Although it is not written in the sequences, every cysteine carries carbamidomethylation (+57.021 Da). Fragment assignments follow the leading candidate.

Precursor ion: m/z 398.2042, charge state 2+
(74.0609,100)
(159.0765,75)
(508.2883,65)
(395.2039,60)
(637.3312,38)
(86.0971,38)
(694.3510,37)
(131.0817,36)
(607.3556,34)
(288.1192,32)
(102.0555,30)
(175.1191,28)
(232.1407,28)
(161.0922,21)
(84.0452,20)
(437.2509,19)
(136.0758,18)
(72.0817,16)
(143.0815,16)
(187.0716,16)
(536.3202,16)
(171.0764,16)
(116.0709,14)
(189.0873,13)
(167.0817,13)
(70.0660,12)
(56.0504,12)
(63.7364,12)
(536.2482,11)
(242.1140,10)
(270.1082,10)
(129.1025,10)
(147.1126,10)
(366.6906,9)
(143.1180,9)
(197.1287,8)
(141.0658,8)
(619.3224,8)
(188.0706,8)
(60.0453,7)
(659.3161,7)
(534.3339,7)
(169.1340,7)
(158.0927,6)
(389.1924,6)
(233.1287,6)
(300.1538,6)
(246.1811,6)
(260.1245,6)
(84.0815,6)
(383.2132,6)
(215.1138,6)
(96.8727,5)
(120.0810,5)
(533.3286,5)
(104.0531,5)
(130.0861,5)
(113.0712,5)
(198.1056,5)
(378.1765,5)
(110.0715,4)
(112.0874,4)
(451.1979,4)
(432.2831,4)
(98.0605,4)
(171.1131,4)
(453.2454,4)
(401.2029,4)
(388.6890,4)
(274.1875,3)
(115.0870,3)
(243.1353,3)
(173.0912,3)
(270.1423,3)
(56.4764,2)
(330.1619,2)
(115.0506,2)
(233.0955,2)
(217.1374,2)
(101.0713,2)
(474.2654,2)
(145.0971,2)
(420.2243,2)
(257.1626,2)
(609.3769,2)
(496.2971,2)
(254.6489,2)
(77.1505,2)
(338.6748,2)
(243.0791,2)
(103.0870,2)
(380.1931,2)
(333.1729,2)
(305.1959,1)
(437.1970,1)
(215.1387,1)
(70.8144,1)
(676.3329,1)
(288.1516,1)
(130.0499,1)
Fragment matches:
* 74.06 = a1
* 84.05 = imm E-H2O
* 86.10 = imm L/I
* 102.06 = imm E
* 112.09 = imm R-NH3
* 131.08 = a2
* 136.08 = imm Y
* 141.07 = b2-H2O
* 158.09 = y1-NH3
* 159.08 = b2
* 175.12 = y1
* 187.07 = internal GE
* 215.11 = y2-NH3
* 215.14 = internal EL-CO
* 232.14 = y2
* 243.14 = internal EL
* 254.65 = y4^2
* 260.12 = a3
* 270.11 = b3-H2O
* 288.12 = b3
* 300.15 = internal GEL
* 338.67 = y6-H2O^2
* 378.18 = y3-NH3
* 395.20 = y3
* 401.20 = b4
* 508.29 = y4
* 619.32 = y5-H2O
* 637.33 = y5
* 694.35 = y6
Candidate: TGELYGR - 99%
Cleavages seen: 6 of 6; Measured neutral mass: 794.394 Da; Cleavage: one end was not made by the enzyme; Order taken from the database: none

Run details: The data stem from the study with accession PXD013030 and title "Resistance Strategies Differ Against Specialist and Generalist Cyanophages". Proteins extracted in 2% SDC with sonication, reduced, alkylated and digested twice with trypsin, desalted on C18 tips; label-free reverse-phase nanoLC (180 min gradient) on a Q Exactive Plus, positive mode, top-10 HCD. Sample details: organism: Synechococcus; treatment: cyanophage infection. Protease: trypsin. Fragment ions were generated by HCD.